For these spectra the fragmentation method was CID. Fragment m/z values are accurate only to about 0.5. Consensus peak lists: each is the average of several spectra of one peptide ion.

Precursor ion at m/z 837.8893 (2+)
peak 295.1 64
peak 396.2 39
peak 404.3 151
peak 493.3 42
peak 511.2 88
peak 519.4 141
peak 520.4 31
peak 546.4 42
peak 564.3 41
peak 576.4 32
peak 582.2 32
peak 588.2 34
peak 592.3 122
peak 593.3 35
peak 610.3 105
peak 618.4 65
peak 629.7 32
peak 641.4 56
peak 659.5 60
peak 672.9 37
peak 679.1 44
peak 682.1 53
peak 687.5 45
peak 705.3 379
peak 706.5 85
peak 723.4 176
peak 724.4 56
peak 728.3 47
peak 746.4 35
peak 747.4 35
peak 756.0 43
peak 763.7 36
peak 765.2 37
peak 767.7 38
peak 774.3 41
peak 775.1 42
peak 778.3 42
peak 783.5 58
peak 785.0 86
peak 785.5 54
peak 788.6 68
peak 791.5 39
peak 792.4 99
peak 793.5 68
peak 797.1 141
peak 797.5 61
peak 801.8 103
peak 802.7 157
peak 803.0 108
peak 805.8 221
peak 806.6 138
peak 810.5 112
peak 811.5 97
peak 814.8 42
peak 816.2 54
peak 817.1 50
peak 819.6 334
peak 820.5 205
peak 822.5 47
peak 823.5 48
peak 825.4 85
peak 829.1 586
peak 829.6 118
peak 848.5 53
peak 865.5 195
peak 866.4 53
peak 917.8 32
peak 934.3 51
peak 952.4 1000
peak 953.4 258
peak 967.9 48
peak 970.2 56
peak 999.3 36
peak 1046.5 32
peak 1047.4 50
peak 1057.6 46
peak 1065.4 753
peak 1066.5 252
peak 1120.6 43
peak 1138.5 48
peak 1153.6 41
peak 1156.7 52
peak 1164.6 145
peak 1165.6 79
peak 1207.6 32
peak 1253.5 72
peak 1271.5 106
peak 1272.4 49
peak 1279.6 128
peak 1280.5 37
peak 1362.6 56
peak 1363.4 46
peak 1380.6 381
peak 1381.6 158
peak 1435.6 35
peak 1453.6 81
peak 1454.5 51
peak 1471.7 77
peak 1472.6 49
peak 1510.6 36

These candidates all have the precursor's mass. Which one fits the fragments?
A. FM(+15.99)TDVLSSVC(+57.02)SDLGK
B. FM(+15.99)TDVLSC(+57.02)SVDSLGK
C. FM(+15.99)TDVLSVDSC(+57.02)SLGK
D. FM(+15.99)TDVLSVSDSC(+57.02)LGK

FM(+15.99)TDVLSC(+57.02)SVDSLGK, candidate B. Matched ions (b and y): 17 for A, 21 for B, 16 for C and 15 for D.

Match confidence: firm
Peak identities: 404.3 [y4], 519.4 [y5 +D], 618.4 [y6 +V], 705.3 [y7 +S], 865.5 [y8 +C(+57.02)], 952.4 [y9 +S], 1065.4 [y10 +L], 1164.6 [y11 +V], 1279.6 [y12 +D], 1380.6 [y13 +T], 295.1 [b2 +FM(+15.99)], 396.2 [b3 +T], 511.2 [b4 +D], 610.3 [b5 +V], 723.4 [b6 +L], 810.5 [b7 +S], 1057.6 [b9 +C(+57.02)S], 1271.5 [b11 +VD], 1471.7 [b13 +SL], 687.5 [y7-H2O], 1362.6 [y13-H2O], 493.3 [b4-H2O], 592.3 [b5-H2O], 792.4 [b7-H2O], 1138.5 [b10-H2O], 1253.5 [b11-H2O], 1453.6 [b13-H2O], 582.2 [a5], 829.1 [p-H2O^2], 520.4 [y5 13C], 593.3 [b5-H2O 13C], 724.4 [b6 13C], 866.4 [y8 13C], 953.4 [y9 13C], 1066.5 [y10 13C], 1165.6 [y11 13C], 1272.4 [b11 13C], 1280.5 [y12 13C], 1363.4 [y13-H2O 13C], 1381.6 [y13 13C], 1454.5 [b13-H2O 13C], 1472.6 [b13 13C]